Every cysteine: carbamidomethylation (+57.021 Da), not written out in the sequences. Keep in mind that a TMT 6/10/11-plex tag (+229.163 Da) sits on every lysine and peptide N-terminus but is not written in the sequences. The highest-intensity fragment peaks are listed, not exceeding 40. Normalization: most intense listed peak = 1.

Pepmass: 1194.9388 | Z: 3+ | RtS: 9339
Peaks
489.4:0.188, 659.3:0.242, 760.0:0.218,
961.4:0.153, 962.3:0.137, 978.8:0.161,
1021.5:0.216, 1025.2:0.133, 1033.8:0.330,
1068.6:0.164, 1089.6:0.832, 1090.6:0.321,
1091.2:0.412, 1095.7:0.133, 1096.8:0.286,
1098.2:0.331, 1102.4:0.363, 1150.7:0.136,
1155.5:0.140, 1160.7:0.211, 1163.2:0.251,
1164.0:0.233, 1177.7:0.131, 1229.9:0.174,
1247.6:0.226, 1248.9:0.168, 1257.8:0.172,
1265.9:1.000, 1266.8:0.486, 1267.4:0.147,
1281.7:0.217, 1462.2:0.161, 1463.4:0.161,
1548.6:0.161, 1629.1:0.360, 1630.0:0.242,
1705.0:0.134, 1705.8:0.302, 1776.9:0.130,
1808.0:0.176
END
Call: LTGFNAQQPANSAVFCEGPVPFSQFGISNIR (0.90)
Modifications: only the fixed ones
Molecular formula: C158[13C]4H245N42[15N]O47S
Share of listed intensity explained: 56%
Backbone bonds with an ion: 11 of 30
Source protein: Lupus brain antigen (PAPYR_5021, A0ABQ8UKL9)
Position in protein: 181-211
Neutral mass: 3581.795 Da
Explained peaks: 489.4: y4 | 659.3: y6 | 1021.5: y9 | 1265.9: y11 | 760.0: y14++ | 1808.0: y16 | 961.4: b7 | 1089.6: b8 | 1257.8: b10 | 1629.1: b14 | 1281.7: b22++ | 1705.0: b30++ | 1248.9: y11-NH3 | 1229.9: a10 | 1150.7: y10-H2O or b20-H2O++ | 1247.6: y23++ or y11-H2O | 1090.6: b8 iso1 | 1266.8: y11 iso1 | 1630.0: b14 iso1

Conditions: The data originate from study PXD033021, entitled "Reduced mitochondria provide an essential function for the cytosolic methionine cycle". In terms of species, the sample is from Paratrimastix pyriformis. Experimental condition: material: cells; tmt channels: differential centrifugation subcellular fractions (LOPIT). Digestion of the proteins employed trypsin. Recorded with CID fragmentation (instrument: Orbitrap Fusion). Expect fragment mass errors of up to 0.5 m/z.